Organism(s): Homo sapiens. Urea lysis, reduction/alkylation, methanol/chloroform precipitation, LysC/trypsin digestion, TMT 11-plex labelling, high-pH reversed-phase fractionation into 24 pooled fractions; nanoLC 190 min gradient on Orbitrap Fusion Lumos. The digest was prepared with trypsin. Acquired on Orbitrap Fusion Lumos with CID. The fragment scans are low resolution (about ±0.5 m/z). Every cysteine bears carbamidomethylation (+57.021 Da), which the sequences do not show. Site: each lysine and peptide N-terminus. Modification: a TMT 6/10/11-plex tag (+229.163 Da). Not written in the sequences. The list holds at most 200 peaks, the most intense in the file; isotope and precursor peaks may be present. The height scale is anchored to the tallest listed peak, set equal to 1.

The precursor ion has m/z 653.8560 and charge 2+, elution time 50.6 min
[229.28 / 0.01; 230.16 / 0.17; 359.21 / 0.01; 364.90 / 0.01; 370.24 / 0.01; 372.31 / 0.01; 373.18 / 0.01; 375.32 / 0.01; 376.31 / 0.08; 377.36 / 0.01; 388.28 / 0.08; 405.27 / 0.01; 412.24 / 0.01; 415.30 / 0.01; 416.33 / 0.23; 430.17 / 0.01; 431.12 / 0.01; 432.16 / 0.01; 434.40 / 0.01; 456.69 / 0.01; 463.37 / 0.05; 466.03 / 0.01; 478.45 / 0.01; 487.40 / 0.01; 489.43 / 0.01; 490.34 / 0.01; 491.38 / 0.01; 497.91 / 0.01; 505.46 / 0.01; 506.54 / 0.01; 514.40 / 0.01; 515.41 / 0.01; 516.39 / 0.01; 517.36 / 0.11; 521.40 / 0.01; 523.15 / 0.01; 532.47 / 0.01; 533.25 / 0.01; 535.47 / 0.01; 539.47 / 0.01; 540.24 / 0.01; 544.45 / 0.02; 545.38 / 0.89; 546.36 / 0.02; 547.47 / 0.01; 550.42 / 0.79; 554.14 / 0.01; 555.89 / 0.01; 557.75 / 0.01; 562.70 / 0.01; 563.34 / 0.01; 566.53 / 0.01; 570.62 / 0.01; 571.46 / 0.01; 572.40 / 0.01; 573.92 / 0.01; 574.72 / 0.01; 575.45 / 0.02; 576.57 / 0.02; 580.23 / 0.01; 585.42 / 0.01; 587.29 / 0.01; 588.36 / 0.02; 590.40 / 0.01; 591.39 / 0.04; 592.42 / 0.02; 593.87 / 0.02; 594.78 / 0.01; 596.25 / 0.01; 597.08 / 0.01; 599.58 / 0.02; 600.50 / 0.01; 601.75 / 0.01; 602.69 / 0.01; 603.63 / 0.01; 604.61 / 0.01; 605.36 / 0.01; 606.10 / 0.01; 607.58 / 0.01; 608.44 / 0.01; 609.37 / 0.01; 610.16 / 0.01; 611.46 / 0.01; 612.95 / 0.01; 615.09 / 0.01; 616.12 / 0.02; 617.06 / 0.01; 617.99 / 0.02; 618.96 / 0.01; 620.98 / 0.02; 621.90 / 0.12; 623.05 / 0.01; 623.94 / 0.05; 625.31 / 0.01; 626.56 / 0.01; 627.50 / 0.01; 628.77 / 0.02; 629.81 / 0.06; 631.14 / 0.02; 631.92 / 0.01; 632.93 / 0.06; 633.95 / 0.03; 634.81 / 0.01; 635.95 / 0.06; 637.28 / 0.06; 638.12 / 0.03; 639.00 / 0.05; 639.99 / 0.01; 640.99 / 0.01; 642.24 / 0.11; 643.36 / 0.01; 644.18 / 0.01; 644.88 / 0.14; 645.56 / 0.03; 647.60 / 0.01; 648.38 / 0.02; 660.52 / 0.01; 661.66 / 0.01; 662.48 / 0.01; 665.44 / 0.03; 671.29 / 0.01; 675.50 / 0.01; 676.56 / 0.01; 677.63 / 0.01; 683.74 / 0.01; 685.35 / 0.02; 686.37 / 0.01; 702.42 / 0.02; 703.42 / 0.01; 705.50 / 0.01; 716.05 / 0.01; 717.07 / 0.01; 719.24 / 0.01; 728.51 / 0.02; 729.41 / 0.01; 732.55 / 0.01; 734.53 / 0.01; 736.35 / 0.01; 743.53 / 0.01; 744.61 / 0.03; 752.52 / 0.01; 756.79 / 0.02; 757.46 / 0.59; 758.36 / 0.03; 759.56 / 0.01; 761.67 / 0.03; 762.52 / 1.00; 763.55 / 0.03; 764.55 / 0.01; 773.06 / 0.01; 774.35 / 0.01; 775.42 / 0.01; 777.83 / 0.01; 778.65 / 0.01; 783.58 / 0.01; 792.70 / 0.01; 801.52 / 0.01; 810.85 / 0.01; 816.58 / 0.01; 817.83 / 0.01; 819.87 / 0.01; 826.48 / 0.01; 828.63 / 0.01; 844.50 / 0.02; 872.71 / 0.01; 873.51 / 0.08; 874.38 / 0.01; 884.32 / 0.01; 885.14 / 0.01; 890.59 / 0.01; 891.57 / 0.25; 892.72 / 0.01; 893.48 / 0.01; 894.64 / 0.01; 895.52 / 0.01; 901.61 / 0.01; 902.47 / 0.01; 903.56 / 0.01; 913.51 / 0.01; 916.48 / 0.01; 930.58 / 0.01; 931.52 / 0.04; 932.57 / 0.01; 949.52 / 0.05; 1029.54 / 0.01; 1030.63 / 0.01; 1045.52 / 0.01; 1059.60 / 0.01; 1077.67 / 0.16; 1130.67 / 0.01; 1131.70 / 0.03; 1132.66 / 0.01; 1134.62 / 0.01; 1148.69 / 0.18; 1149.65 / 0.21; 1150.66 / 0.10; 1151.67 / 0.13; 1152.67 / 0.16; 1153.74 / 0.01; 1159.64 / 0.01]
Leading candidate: WEPDSSK 99%
Formula: C53[13C]8H93N11[15N]2O18
Calculated mass: 1305.6971 Da
Mass error: +0.3 ppm
Bond coverage: 6 of 6
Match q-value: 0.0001
Protein: Kinetochore-associated protein 1 (KNTC1, P50748)
Protein's organism: Homo sapiens
Peak assignments: y5 762.52, b2 545.38, y3 550.42, b4 757.46, y6 891.57, b1 416.33, p-H2O(2+) 644.88, b3 642.24, a2 517.36, y6-H2O 873.51, y1 376.31, a1 388.28, y2 463.37, b6 931.52, y5+i 763.55, y5-H2O 744.61, b4+i 758.36, y4 665.44, b5 844.50, b2+i 546.36, y6-H2O+i 874.38, b3+i 643.36, y6+i 892.72, b6+i 932.57, y1+i 377.36